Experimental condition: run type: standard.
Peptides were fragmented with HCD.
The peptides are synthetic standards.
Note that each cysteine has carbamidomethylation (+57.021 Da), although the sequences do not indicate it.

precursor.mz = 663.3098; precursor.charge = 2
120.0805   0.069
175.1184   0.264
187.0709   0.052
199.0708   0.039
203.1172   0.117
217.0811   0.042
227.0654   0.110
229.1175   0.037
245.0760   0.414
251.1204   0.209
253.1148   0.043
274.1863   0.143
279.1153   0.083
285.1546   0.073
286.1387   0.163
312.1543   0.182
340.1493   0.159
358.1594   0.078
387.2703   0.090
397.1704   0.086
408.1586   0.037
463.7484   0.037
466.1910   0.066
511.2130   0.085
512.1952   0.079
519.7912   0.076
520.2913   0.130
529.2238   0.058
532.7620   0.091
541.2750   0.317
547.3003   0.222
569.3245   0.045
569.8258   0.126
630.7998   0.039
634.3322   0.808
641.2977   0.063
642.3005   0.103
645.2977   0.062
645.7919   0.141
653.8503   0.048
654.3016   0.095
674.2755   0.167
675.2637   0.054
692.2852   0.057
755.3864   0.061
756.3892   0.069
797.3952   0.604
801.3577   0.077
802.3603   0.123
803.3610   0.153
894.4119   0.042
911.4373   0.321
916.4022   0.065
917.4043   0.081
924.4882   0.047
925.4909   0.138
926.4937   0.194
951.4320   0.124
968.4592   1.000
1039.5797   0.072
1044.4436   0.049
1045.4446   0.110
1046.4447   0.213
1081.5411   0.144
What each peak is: 175.1184 -> y1; 274.1863 -> y2; 387.2703 -> y3; 547.3003 -> y4; 634.3322 -> y5; 797.3952 -> y6; 911.4373 -> y7; 968.4592 -> y8; 1081.5411 -> y9; 541.2750 -> y9 2+; 245.0760 -> b2; 358.1594 -> b3; 529.2238 -> b5; 692.2852 -> b6; 894.4119 -> y7-NH3; 951.4320 -> y8-NH3; 532.7620 -> y9-NH3 2+; 227.0654 -> b2-H2O; 340.1493 -> b3-H2O; 397.1704 -> b4-H2O; 511.2130 -> b5-H2O; 512.1952 -> b5-NH3; 674.2755 -> b6-H2O; 675.2637 -> b6-NH3; 217.0811 -> a2; 654.3016 -> precursor-H2O 2+; 229.1175 -> int(DI); 285.1546 -> int(IGN); 286.1387 -> int(DIG)
Best match: EDIGNYSCLVR
Certainty: 99%
Mods: only the fixed ones
Molecular formula: C55H88N16O20S
Theoretical neutral mass: 1324.6082 Da
Precursor error: -2.3 ppm
Cleavages seen: 9 of 10
Neutral mass: 1324.605 Da